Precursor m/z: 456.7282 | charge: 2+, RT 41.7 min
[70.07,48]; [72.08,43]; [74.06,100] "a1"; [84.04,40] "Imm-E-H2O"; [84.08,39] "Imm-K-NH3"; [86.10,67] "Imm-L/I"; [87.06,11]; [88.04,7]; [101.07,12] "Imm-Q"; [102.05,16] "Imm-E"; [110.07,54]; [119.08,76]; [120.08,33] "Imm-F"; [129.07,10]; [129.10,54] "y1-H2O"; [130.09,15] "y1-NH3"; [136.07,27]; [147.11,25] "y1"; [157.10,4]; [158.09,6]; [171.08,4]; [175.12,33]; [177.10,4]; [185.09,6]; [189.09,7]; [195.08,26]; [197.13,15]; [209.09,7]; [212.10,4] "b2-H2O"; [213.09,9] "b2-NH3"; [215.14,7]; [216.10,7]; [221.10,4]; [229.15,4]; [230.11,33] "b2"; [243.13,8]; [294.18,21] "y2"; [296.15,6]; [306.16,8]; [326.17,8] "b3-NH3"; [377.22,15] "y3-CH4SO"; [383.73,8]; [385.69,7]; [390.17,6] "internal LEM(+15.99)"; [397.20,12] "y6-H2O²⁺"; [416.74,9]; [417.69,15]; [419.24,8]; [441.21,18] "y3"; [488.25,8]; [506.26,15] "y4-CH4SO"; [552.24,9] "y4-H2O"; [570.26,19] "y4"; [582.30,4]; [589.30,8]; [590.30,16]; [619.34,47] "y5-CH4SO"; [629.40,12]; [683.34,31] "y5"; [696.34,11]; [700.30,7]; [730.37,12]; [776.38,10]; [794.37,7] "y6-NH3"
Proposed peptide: TQLEM(+15.99)FK
Certainty: firm
Other contenders: nothing close
Modifications: oxidation on M5 | Chemical formula: C40H65N9O13S | Theoretical neutral mass: 911.4423 Da | Precursor mass error: -0.4 ppm | Cleavages seen: 5 of 6 | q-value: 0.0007 | Protein: NDUFA10 (MEDL_625, A0A8S3PP27) | Observed mass: 911.442 Da

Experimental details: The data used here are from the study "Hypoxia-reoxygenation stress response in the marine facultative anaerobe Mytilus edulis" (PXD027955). The biological source of the sample is Mytilus edulis. Recorded for this sample: material: digestive gland mitochondria; extract: phosphoprotein enrichment; treatment: hypoxia-reoxygenation (10 min anoxia, 15 min reoxygenation). The peptides result from digestion with trypsin. Instrument used: Q Exactive.